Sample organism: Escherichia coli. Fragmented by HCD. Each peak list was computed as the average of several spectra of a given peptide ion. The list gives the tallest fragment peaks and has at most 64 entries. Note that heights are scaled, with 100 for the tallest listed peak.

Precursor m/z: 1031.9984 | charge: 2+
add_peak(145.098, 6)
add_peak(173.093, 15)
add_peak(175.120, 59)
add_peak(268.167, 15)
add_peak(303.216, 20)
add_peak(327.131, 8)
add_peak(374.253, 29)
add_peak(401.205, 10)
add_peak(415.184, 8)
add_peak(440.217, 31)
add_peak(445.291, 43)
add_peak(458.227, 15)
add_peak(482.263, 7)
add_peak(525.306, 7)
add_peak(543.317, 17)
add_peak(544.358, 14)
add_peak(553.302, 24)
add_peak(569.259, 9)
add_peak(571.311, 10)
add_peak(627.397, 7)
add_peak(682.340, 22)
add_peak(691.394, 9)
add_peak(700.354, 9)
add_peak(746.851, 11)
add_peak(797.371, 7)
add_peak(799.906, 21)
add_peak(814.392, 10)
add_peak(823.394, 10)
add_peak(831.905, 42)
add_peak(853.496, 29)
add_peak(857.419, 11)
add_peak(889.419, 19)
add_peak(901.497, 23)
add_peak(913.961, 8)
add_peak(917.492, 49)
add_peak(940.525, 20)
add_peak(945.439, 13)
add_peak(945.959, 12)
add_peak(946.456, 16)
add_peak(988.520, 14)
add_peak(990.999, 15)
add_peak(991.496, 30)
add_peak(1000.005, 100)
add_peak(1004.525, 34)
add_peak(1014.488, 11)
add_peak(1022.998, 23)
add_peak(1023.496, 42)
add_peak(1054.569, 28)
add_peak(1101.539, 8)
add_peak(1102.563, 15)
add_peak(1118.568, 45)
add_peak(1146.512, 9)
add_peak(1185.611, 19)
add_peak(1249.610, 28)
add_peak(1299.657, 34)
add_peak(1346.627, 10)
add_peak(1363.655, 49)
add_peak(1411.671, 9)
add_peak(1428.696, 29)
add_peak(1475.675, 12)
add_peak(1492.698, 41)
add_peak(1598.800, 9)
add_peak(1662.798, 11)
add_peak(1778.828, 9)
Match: ATIDGLENMNSPEM[+15.9949]VAAKR (confidence 0.99)
Calculated monoisotopic mass: 2061.9823 Da; Explained intensity: 86%; Protein's organism: Escherichia coli
Ions assigned: 145.10 -> a2, 173.09 -> b2, 175.12 -> y1, 268.17 -> b3-H2O, 303.22 -> y2, 374.25 -> y3, 401.21 -> b4, 415.18 -> internal DGLE, 440.22 -> b5-H2O, 445.29 -> y4, 458.23 -> b5, 543.32 -> a6, 544.36 -> y5, 553.30 -> b6-H2O, 571.31 -> b6, 627.40 -> y6-CH4SO, 691.39 -> y6, 700.35 -> b7, 746.85 -> y13^2+, 797.37 -> b8-NH3, 799.91 -> y15-CH4SO^2+, 814.39 -> b8, 823.39 -> y15-NH3^2+, 831.91 -> y15^2+, 853.50 -> y8-CH4SO, 857.42 -> y16-CH4SO^2+, 889.42 -> y16^2+, 913.96 -> y17-CH4SO^2+, 917.49 -> y8, 940.53 -> y9-CH4SO, 945.44 -> b9, 945.96 -> y17^2+, 946.46 -> y17^2+ 13C, 1000.01 -> prec-CH4SO^2+, 1004.53 -> y9, 1023.00 -> prec-H2O^2+, 1023.50 -> prec-NH3^2+, 1054.57 -> y10-CH4SO, 1101.54 -> y10-NH3, 1118.57 -> y10, 1146.51 -> b11, 1185.61 -> y11-CH4SO, 1249.61 -> y11, 1299.66 -> y12-CH4SO, 1346.63 -> y12-NH3, 1363.66 -> y12, 1428.70 -> y13-CH4SO, 1475.68 -> y13-NH3, 1492.70 -> y13, 1598.80 -> y15-CH4SO, 1662.80 -> y15